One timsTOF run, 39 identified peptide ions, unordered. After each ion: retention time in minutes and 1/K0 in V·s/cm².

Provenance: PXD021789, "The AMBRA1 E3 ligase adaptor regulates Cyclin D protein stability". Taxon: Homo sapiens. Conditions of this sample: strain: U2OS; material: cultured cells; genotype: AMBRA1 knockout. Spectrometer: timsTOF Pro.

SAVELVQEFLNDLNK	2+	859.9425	40.0	1.061
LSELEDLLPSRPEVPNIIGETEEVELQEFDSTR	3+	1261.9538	36.9	1.147
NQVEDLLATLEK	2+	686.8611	29.2	0.985
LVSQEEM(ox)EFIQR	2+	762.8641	15.8	1.038
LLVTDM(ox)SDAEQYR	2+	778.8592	14.4	1.040
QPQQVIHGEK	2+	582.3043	0.0	0.926
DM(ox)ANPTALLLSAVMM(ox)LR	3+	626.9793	42.8	0.958
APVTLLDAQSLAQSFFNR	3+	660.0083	36.4	0.948
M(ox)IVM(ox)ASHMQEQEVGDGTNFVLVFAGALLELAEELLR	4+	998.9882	47.3	1.028
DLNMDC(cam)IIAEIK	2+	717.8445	30.1	1.003
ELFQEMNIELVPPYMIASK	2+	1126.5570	35.2	1.266
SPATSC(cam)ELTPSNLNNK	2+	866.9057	12.6	1.066
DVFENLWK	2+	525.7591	24.8	0.853
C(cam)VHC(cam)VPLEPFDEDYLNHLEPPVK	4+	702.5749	26.8	0.952
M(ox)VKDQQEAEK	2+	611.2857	19.3	0.949
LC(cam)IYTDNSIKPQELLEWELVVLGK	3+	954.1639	38.8	1.054
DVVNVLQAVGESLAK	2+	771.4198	34.4	1.058
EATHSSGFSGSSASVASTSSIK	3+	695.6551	11.2	1.008
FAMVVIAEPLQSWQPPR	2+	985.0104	32.1	1.175
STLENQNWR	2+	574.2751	9.6	0.885
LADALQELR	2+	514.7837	17.1	0.861
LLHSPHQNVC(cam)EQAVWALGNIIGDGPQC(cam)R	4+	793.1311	28.3	0.912
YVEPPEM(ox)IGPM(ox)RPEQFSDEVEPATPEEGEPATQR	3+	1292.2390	20.5	1.142
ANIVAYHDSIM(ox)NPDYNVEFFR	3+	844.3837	24.3	1.042
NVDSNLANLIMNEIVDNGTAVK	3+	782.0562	38.2	1.011
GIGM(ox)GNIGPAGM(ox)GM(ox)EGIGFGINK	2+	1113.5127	21.6	1.226
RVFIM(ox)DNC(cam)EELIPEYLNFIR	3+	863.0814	33.0	0.972
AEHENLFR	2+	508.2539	6.8	0.855
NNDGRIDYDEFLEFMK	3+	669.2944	29.5	0.864
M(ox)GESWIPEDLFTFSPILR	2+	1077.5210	39.8	1.211
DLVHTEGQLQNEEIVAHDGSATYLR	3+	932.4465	20.8	1.085
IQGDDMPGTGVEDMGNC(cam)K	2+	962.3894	8.9	1.112
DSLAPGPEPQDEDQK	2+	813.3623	9.6	1.039
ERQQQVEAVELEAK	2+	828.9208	11.4	1.128
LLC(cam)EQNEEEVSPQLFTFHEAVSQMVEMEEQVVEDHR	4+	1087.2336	39.1	1.127
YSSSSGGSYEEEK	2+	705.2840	3.5	0.969
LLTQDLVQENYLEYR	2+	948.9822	25.0	1.172
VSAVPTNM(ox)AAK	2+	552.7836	5.4	0.873
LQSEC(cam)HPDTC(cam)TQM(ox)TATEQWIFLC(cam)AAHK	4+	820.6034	22.9	0.994